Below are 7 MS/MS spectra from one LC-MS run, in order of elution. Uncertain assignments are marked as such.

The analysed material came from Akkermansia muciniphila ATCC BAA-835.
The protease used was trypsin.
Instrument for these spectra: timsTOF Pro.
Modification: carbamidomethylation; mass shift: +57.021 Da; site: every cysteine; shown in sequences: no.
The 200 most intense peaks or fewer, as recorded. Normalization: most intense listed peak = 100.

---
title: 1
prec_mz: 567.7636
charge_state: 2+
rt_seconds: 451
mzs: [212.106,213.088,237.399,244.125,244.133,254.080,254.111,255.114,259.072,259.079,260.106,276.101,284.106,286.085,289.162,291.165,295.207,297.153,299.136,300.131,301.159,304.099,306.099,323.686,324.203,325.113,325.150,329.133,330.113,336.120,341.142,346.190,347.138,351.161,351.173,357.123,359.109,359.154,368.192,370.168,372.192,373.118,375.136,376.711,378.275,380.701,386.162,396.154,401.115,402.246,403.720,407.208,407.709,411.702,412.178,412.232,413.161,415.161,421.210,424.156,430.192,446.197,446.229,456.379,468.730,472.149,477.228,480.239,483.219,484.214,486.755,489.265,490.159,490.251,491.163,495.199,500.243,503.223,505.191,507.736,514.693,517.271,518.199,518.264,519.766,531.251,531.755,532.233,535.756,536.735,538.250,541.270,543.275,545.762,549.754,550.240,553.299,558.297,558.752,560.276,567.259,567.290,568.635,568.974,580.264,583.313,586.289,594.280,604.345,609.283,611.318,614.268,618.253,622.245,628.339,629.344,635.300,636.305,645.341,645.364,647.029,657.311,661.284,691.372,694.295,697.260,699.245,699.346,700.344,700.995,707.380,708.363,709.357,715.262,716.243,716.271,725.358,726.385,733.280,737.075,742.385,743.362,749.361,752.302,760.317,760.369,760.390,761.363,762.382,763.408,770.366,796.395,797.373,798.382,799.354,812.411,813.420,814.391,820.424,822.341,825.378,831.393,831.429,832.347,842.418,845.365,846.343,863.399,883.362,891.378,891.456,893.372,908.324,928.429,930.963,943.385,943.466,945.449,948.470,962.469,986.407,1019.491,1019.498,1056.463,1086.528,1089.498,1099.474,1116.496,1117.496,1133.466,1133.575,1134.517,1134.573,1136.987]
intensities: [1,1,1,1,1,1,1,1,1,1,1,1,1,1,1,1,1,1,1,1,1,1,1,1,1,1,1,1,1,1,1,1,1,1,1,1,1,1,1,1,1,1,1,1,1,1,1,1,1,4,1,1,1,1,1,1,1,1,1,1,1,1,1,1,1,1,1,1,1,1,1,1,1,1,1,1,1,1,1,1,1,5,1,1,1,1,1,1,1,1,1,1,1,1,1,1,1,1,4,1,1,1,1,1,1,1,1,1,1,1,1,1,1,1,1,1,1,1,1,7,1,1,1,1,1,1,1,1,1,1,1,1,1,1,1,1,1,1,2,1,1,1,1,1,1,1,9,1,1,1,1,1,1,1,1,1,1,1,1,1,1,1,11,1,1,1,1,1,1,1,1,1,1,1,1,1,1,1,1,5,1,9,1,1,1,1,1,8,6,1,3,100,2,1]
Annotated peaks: 260.106 is int. GMA | 276.101 is a(3) | 286.085 is b(3)-H2O | 289.162 is y(2) | 304.099 is b(3) | 347.138 is a(4) | 357.123 is b(4)-H2O | 359.154 is int. DKD | 375.136 is b(4) | 380.701 is y(6)^2 | 402.246 is y(3) | 407.709 is y(7)-NH3^2 | 430.192 is int. ADKD | 472.149 is b(5)-H2O | 490.159 is b(5) | 491.163 is b(5) iso1 | 500.243 is y(4)-NH3 | 517.271 is y(4) | 558.752 is precursor-H2O^2 | 618.253 is b(6) | 628.339 is y(5)-NH3 | 629.344 is y(5)-NH3 iso1 | 645.364 is y(5) | 733.280 is b(7) | 742.385 is y(6)-H2O | 743.362 is y(6)-NH3 | 760.390 is y(6) | 831.429 is y(7) | 943.385 is b(9)-NH3 | 945.449 is y(8)-NH3 | 962.469 is y(8) | 1019.491 is y(9) | 1134.517 is precursor
Top hit: N[Deamidated]GMADKDINR
Reliability: firm
Could also be: none

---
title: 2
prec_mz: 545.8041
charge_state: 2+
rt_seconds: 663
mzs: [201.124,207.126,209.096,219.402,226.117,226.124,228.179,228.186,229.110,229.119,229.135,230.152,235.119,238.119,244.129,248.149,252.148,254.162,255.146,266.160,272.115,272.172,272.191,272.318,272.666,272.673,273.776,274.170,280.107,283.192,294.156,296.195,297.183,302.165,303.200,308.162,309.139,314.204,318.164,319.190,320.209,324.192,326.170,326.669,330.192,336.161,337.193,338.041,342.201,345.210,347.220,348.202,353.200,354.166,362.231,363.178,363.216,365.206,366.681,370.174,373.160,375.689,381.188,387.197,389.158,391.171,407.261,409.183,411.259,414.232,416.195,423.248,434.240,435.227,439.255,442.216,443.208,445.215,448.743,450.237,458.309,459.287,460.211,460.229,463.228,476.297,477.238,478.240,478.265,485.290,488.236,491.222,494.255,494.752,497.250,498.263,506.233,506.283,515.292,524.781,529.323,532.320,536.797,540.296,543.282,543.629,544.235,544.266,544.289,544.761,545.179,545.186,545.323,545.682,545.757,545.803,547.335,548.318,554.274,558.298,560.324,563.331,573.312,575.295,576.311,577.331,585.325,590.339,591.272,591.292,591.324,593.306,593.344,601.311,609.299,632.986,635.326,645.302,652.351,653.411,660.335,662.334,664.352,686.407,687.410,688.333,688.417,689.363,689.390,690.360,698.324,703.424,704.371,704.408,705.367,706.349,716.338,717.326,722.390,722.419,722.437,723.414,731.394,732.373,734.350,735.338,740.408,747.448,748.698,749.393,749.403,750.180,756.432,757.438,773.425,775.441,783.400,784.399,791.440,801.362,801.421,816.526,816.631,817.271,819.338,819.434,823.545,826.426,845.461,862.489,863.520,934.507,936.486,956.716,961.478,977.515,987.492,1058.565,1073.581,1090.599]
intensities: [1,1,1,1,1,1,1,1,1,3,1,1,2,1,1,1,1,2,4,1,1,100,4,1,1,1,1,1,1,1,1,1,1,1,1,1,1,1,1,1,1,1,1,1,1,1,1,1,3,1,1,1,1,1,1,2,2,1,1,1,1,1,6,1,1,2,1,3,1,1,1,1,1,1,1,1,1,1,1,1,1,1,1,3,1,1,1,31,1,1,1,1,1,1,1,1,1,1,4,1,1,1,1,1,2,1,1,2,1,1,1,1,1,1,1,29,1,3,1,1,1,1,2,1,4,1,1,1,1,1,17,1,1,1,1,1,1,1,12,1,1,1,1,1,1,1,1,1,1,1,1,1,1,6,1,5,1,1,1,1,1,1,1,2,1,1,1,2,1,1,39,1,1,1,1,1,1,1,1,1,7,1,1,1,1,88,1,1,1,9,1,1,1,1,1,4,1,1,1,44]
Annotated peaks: 201.124 is a(2) | 207.126 is int. PH-CO | 229.119 is b(2) | 235.119 is int. PH | 244.129 is int. KD | 254.162 is y(2)-H2O | 255.146 is y(2)-NH3 | 266.160 is int. HK | 272.172 is y(2) | 314.204 is a(3) | 318.164 is y(5)-NH3^2 | 324.192 is b(3)-H2O | 326.170 is int. DLP | 342.201 is b(3) | 348.202 is int. LPH | 363.216 is int. PHK | 370.174 is y(3)-NH3 | 381.188 is int. HKD | 387.197 is y(3) | 411.259 is a(4) | 439.255 is b(4) | 450.237 is b(8)-NH3^2 | 463.228 is int. DLPH | 476.297 is int. LPHK | 478.240 is int. PHKD | 498.263 is y(4)-NH3 | 515.292 is y(4) | 536.797 is precursor-H2O^2 | 545.803 is precursor^2 | 548.318 is a(5) | 558.298 is b(5)-H2O | 575.295 is int. PHKDP | 576.311 is b(5) | 635.326 is y(5)-NH3 | 652.351 is y(5) | 704.408 is b(6) | 731.394 is y(6)-H2O | 732.373 is y(6)-NH3 | 749.403 is y(6) | 791.440 is a(7) | 801.421 is b(7)-H2O | 819.434 is b(7) | 845.461 is y(7)-NH3 | 862.489 is y(7) | 977.515 is y(8) | 1090.599 is precursor
Top hit: LDLPHKDPR
Reliability: firm
Could also be: none

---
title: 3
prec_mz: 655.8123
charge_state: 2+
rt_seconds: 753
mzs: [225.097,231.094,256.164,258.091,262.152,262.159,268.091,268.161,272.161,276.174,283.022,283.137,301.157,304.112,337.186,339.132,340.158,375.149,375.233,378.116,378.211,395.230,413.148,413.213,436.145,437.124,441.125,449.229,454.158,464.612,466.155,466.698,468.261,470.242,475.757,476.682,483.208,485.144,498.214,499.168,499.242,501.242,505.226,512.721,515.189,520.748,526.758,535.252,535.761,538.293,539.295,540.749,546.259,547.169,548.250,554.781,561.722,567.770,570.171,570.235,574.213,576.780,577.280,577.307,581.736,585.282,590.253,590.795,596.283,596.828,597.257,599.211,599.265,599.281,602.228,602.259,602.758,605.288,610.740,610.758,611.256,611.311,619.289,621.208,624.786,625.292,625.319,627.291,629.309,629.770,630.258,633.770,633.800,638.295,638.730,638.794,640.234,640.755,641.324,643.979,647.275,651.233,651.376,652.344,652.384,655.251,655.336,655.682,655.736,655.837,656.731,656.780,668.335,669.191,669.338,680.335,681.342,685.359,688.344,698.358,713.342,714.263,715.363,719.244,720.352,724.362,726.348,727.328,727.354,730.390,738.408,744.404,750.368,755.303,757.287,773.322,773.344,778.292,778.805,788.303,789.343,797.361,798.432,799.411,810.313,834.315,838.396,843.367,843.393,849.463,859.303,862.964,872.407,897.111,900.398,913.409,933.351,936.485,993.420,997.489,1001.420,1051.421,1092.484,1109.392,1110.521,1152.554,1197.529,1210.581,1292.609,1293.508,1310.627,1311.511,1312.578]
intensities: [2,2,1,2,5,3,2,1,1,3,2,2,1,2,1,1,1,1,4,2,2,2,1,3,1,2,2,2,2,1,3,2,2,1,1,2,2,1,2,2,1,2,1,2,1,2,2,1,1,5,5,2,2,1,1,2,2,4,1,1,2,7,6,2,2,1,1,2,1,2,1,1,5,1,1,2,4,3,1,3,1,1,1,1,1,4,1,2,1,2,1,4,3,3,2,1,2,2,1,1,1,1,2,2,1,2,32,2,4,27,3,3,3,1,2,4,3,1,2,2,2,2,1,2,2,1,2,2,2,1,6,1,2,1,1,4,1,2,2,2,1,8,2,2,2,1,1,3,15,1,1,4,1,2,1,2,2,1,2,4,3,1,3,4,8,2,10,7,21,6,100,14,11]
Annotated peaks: 262.152 is y(2) | 339.132 is b(4)-H2O | 375.233 is y(3) | 526.758 is y(9)-NH3^2 | 535.252 is y(9)^2 | 538.293 is y(4) | 567.770 is y(10)-H2O^2 | 576.780 is y(10)^2 | 577.280 is y(10)^2 iso1 | 596.283 is y(11)-H2O^2 | 605.288 is y(11)^2 | 651.376 is y(5) | 652.384 is y(5) iso1 | 738.408 is y(6) | 755.303 is b(8)-H2O | 773.322 is b(8) | 936.485 is y(8)-H2O | 1152.554 is y(10)
Top hit: TGT[Dehydrated]DTDSIYISR
Reliability: speculative
Could also be: TGTDT[Dehydrated]DSIYISR, speculative; TGTD[Dehydrated]TDSIYISR, speculative; TGTDTD[Dehydrated]SIYISR, speculative

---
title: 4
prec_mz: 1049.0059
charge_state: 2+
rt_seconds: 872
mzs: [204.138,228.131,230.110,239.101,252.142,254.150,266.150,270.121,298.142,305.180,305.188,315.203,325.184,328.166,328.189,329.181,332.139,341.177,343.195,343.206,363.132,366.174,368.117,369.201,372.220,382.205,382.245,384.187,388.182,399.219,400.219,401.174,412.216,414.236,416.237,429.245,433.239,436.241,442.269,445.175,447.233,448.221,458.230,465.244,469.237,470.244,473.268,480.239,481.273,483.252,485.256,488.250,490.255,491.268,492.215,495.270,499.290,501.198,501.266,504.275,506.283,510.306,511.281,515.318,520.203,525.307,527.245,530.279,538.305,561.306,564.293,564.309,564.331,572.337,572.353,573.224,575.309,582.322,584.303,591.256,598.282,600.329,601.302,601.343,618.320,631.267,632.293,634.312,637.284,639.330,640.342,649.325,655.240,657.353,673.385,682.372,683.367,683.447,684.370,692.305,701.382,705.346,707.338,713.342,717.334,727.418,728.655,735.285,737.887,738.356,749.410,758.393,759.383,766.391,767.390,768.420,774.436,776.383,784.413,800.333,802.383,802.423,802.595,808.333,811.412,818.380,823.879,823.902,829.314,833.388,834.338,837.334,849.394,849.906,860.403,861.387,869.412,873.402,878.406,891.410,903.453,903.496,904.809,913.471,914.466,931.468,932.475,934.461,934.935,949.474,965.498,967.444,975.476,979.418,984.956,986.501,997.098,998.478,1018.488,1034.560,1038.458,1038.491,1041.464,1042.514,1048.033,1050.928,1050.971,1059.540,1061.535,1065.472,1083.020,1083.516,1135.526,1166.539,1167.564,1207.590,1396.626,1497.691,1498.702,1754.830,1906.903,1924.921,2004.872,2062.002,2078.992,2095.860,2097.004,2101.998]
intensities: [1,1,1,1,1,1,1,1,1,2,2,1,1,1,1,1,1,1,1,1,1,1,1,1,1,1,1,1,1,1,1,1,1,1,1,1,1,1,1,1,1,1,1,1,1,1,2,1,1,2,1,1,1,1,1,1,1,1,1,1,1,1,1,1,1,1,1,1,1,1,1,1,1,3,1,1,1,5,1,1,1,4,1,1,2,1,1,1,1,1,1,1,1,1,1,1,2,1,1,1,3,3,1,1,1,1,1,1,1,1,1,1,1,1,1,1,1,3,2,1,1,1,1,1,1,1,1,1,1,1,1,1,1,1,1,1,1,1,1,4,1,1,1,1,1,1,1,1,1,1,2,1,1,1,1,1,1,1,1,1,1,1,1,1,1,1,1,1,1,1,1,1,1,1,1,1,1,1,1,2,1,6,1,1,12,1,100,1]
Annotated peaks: 204.138 is y(2) | 228.131 is int. GIG | 230.110 is b(3) | 305.180 is y(3) | 315.203 is a(4) | 325.184 is b(4)-H2O | 329.181 is int. GIGT | 343.195 is b(4) | 372.220 is a(5) | 382.205 is b(5)-H2O | 400.219 is b(5) | 401.174 is int. SNAQ | 433.239 is y(4) | 473.268 is a(6) | 483.252 is b(6)-H2O | 501.266 is b(6) | 504.275 is y(5) | 520.203 is int. EQFD | 572.337 is a(7) | 582.322 is b(7)-H2O | 600.329 is b(7) | 601.302 is y(6)-NH3 | 618.320 is y(6) | 673.385 is a(8) | 683.367 is b(8)-H2O | 684.370 is b(8)-H2O iso1 | 701.382 is b(8) | 705.346 is y(7) | 774.436 is a(9) | 776.383 is y(8) | 784.413 is b(9)-H2O | 802.423 is b(9) | 849.394 is y(16)^2 | 869.412 is y(17)-NH3^2 | 873.402 is y(9)-H2O | 891.410 is y(9) | 913.471 is b(10)-H2O | 931.468 is b(10) | 932.475 is b(10) iso1 | 934.461 is y(18)^2 | 998.478 is y(20)^2 | 1038.491 is y(10) | 1042.514 is b(11)-NH3 | 1059.540 is b(11) | 1166.539 is y(11) | 1396.626 is y(13) | 1497.691 is y(14) | 1498.702 is y(14) iso1 | 1754.830 is y(17) | 1906.903 is y(19)-H2O | 1924.921 is y(19) | 2097.004 is precursor
Top hit: TAGIGTVTTEQFDASNAQTGK
Reliability: firm
Could also be: none

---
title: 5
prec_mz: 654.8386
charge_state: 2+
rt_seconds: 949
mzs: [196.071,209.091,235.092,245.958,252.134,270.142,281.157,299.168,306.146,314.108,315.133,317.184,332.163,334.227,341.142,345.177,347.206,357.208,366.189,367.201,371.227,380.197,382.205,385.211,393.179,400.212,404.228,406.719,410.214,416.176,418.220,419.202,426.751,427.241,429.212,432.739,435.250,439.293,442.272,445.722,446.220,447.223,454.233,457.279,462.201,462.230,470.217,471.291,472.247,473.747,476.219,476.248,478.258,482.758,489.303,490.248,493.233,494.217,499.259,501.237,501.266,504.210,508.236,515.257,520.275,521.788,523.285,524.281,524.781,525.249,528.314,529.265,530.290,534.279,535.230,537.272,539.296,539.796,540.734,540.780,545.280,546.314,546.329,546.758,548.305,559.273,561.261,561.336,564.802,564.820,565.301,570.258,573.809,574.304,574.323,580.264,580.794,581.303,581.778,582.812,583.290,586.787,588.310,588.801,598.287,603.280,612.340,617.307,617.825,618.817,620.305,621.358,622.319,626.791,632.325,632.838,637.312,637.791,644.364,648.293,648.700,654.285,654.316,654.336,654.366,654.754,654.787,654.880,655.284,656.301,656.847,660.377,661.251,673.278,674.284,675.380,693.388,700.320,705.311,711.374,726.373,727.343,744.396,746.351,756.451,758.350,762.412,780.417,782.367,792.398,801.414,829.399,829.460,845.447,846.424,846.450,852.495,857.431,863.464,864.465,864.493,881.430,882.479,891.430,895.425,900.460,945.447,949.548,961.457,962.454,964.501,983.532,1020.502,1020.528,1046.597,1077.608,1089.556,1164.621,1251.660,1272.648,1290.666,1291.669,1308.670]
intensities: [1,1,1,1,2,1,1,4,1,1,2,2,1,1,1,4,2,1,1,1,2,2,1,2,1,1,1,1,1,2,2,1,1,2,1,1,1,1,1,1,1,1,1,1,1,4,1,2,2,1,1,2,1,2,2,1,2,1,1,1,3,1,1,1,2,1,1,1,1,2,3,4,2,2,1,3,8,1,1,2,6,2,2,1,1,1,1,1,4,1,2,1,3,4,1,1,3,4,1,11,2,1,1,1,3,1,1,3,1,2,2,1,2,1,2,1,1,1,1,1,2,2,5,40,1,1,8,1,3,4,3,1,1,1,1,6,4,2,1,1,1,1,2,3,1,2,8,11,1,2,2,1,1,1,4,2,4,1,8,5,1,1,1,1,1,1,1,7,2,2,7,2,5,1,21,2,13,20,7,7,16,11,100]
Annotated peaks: 306.146 is int. FGT | 317.184 is a(4) | 345.177 is b(4) | 347.206 is y(6)^2 | 371.227 is y(3)-NH3 | 382.205 is y(7)-NH3^2 | 385.211 is int. SLTT[Dehydrated] | 393.179 is int. SFGT | 471.291 is y(4)-H2O | 473.747 is y(9)-H2O^2 | 482.758 is y(9)^2 | 489.303 is y(4) | 501.266 is a(6) | 528.314 is y(5)-H2O | 529.265 is b(6) | 530.290 is y(10)-H2O^2 | 539.296 is y(10)^2 | 539.796 is y(10)^2 iso1 | 546.329 is y(5) | 573.809 is y(11)-H2O^2 | 574.304 is y(11)-NH3^2 | 582.812 is y(11)^2 | 598.287 is b(7)-H2O | 617.825 is y(12)-NH3^2 | 675.380 is y(6)-H2O | 693.388 is y(6) | 762.412 is y(7)-H2O | 780.417 is y(7) | 845.447 is y(8)-H2O | 846.424 is y(8)-NH3 | 863.464 is y(8) | 864.465 is y(8) iso1 | 964.501 is y(9) | 1077.608 is y(10) | 1164.621 is y(11) | 1251.660 is y(12)
Top hit: GSSLTT[Dehydrated]SFGTQLK
Reliability: tentative
Could also be: GSSLTTS[Dehydrated]FGTQLK, tentative; GSSLTTSFGT[Dehydrated]QLK, speculative

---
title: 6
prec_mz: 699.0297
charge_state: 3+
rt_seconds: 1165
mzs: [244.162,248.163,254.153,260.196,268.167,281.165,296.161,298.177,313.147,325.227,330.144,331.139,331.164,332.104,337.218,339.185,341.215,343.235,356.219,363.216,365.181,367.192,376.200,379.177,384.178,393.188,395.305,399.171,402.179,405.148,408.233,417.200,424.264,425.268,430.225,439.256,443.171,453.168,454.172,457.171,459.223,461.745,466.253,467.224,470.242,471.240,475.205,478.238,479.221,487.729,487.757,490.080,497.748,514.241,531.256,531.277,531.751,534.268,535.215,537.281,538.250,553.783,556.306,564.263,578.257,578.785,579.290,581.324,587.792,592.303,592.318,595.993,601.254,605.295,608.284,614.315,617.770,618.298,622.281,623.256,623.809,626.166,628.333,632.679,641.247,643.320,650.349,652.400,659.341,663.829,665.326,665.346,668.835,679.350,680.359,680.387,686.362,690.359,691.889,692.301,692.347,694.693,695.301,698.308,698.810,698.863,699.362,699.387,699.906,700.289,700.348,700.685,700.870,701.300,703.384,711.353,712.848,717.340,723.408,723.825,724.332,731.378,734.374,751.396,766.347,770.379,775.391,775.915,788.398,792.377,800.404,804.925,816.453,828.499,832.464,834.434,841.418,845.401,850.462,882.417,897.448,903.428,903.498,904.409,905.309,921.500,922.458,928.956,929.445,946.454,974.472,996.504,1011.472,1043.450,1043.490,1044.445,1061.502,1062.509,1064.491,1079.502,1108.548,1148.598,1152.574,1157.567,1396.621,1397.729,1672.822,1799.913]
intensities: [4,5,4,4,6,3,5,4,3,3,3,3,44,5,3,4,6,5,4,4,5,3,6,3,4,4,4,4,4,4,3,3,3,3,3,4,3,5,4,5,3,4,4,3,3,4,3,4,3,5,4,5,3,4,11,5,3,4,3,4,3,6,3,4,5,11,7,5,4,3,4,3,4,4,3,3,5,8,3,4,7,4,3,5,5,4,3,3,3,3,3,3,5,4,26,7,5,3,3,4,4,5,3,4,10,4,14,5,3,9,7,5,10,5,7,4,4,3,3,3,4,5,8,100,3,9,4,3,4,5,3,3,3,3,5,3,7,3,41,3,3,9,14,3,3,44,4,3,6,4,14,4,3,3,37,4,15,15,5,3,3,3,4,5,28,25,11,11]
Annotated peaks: 260.196 is y(2) | 268.167 is a(3) | 296.161 is b(3) | 367.192 is b(4) | 376.200 is y(6)^2 | 479.221 is b(10)-NH3^2 | 487.729 is b(10)^2 | 531.256 is b(11)^2 | 578.785 is b(12)-H2O^2 | 579.290 is b(12)-H2O^2 iso1 | 587.792 is b(12)^2 | 614.315 is b(13)-H2O^2 | 618.298 is b(6) | 663.829 is b(14)-H2O^2 | 680.359 is y(5) | 703.384 is a(7) | 731.378 is b(7) | 734.374 is y(6)-NH3 | 751.396 is y(6) | 770.379 is b(8)-H2O | 788.398 is b(8) | 832.464 is y(7)-H2O | 850.462 is y(7) | 903.428 is b(9) | 903.498 is y(8)-H2O | 921.500 is y(8) | 974.472 is b(10) | 1043.490 is b(11)-H2O | 1061.502 is b(11) | 1062.509 is b(11) iso1 | 1157.567 is b(12)-NH3 | 1397.729 is b(15)-H2O | 1672.822 is b(17) | 1799.913 is y(17)
Top hit: [Glu->pyro-Glu]-EAIANHIGDASIAVAQEYIK
Reliability: fair
Could also be: none

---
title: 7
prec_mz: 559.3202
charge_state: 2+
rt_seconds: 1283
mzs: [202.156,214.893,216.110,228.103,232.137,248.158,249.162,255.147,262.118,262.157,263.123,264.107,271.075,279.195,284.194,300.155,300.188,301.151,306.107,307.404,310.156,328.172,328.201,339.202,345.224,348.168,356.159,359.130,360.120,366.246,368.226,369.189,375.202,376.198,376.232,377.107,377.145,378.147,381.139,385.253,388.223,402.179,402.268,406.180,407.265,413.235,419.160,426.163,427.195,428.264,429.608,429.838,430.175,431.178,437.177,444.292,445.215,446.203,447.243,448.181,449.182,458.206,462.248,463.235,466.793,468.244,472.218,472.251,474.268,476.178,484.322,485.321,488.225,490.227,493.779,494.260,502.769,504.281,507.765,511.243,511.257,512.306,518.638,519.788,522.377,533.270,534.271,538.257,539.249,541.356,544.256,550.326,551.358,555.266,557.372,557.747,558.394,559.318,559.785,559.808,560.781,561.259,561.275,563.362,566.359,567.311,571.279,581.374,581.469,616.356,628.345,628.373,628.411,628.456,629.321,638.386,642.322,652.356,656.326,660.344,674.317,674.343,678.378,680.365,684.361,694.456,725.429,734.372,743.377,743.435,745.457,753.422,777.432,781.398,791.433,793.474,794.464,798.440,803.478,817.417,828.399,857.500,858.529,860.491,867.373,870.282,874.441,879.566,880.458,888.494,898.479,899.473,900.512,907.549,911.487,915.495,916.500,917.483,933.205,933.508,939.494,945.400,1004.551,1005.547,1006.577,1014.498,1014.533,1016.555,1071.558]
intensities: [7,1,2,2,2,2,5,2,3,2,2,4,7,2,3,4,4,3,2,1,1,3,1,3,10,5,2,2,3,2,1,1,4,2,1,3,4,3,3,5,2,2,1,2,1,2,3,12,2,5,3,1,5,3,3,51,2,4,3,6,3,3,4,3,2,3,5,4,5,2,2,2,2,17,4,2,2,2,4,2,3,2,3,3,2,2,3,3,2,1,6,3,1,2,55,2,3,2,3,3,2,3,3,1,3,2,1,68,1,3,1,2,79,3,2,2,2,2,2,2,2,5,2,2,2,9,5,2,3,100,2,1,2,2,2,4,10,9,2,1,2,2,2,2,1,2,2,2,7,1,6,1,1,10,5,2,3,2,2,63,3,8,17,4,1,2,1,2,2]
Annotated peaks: 232.137 is y(2) | 262.118 is int. AW[Trp->Kynurenin] | 279.195 is y(5)^2 | 284.194 is int. AIV | 300.155 is int. DAI | 306.107 is int. W[Trp->Kynurenin]D | 328.201 is y(3)-NH3 | 345.224 is y(3) | 375.202 is b(3) | 377.145 is int. AW[Trp->Kynurenin]D | 444.292 is y(4) | 448.181 is int. AW[Trp->Kynurenin]DA | 449.182 is int. AW[Trp->Kynurenin]DA iso1 | 472.218 is b(4)-H2O | 490.227 is b(4) | 493.779 is y(9)-H2O^2 | 494.260 is y(9)-NH3^2 | 502.769 is y(9)^2 | 533.270 is a(5) | 557.372 is y(5) | 559.318 is precursor^2 | 561.259 is b(5) | 628.411 is y(6) | 656.326 is b(6)-H2O | 674.343 is b(6) | 725.429 is y(7)-H2O | 743.435 is y(7) | 915.495 is y(8)-H2O | 916.500 is y(8)-NH3 | 933.508 is y(8) | 1004.551 is y(9) | 1005.547 is y(9) iso1
Top hit: LAW[Trp->Kynurenin]DAIVLGR
Reliability: good
Could also be: none